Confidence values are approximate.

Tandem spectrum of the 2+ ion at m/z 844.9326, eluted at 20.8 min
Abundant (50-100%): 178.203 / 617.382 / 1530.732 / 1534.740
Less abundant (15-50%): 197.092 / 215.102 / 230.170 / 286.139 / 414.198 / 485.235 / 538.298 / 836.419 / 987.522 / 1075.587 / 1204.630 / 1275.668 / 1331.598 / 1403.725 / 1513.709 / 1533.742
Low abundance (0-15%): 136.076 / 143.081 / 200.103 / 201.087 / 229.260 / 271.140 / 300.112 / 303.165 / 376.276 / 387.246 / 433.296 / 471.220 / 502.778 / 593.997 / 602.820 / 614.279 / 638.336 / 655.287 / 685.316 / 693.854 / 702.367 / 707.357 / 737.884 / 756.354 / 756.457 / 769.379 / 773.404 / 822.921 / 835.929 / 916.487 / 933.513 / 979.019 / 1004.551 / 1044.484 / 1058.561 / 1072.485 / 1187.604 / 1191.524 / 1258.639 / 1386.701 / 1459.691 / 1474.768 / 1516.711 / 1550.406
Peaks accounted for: 376.276 (y_1 +K(tmt)), 433.296 (y_2 +G), 617.382 (y_4 +PS), 933.513 (y_6 +C(cam)R), 1004.551 (y_7 +A), 502.778 (y_7(2+)), 1075.587 (y_8 +A), 538.298 (y_8(2+)), 1204.630 (y_9 +E), 602.820 (y_9(2+)), 1275.668 (y_10 +A), 638.336 (y_10(2+)), 1403.725 (y_11 +Q), 702.367 (y_11(2+)), 1474.768 (y_12 +A), 737.884 (y_12(2+)), 773.404 (y_13(2+) +A), 215.102 (b_2 +(ac)-TA), 286.139 (b_3 +A), 414.198 (b_4 +Q), 485.235 (b_5 +A), 614.279 (b_6 +E), 685.316 (b_7 +A), 756.354 (b_8 +A), 1072.485 (b_10 +C(cam)R), 756.457 (y_5-NH3), 916.487 (y_6-NH3), 987.522 (y_7-NH3), 1058.561 (y_8-NH3), 1187.604 (y_9-NH3), 1258.639 (y_10-NH3), 1386.701 (y_11-NH3), 693.854 (y_11-NH3(2+)), 197.092 (b_2-H2O), 1044.484 (a_10), 835.929 (precursor-H2O(2+)), 836.419 (precursor-NH3(2+)), 143.081 (int. AA), 200.103 (int. AQ), 201.087 (int. AE), 271.140 (int. AAQ), 230.170 (whole tag)
Top candidate: (ac)-TAAQAEAAC(cam)RPSGK(tmt) - 0.99
Error: -0.5 ppm | Intensity explained: 61% | Cleavages seen: 11 of 13 | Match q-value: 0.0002 | Species: Mus musculus | Measured neutral mass: 1687.851 Da | Residues whose order the peaks leave open: C9-R10, P11-S12

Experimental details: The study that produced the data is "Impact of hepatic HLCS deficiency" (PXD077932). In terms of species, the sample is from Mus musculus. Experimental condition: run type: fraction series; material: liver; genotype: Hlcs floxed; time: 24 h fasted; tmt mix: eGFP-injected control and iCre-injected Hlcs liver knockout; fraction: 2. The proteins underwent trypsin digestion. Setup: Orbitrap Fusion Lumos, HCD.